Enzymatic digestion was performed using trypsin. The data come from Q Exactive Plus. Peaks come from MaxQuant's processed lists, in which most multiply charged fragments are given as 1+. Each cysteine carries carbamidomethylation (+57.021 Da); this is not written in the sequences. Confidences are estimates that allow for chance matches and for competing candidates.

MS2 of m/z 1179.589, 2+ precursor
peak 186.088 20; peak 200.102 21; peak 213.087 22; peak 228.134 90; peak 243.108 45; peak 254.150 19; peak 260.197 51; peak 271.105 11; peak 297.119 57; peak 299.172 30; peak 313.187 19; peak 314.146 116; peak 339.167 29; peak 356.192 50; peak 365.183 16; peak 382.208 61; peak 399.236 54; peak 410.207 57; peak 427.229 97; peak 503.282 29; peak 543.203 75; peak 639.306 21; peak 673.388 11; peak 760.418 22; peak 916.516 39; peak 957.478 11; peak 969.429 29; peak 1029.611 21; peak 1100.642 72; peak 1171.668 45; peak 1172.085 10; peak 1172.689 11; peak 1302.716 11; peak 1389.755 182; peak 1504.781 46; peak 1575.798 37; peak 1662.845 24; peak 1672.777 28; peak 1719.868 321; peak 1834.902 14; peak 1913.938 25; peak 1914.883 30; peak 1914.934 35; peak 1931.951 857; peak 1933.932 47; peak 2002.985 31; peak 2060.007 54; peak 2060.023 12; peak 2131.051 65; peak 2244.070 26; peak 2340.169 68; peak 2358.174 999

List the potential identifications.
LNAGAPDGSADSMAALRSGLNELK (confidence 0.99)

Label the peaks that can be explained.
y2+ at 260.197; y4+ at 503.282; y6+ at 673.388; y7+ at 760.418; y8+ at 916.516; y9+ at 1029.611; y10+ at 1100.642; y11+ at 1171.668; y12+ at 1302.716; y13+ at 1389.755; y14+ at 1504.781; y15+ at 1575.798; y16+ at 1662.845; y17+ at 1719.868; y18+ at 1834.902; y19+ at 1931.951; y20+ at 2002.985; y21+ at 2060.007; y22+ at 2131.051; b2+ at 228.134; b3+ at 299.172; b4+ at 356.192; b5+ at 427.229; b7+ at 639.306; b11+ at 969.429; y19-H2O+ at 1913.938; y19-NH3+ at 1914.934; y19-H2O++ at 957.478; b4-NH3+ at 339.167; b5-NH3+ at 410.207; a5+ at 399.236; precursor+ at 2358.174; int. NA at 186.088; int. AGA at 200.102; int. PD at 213.087; int. NAG at 243.108; int. NAGA at 314.146; int. PDGSAD at 543.203

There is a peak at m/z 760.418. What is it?
The peak at m/z 760.418 is y7+: the last 7 residues (SGLNELK), charge 1+.

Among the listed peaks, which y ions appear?
y2, y4, y6, y7, y8, y9, y10, y11, y12, y13, y14, y15, y16, y17, y18, y19, y20, y21 and y22.

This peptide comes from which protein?
Uncharacterized protein (NVIE_014250, A0A060HK41), residues 217 to 240.

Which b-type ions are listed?
b2, b3, b4, b5, b7 and b11.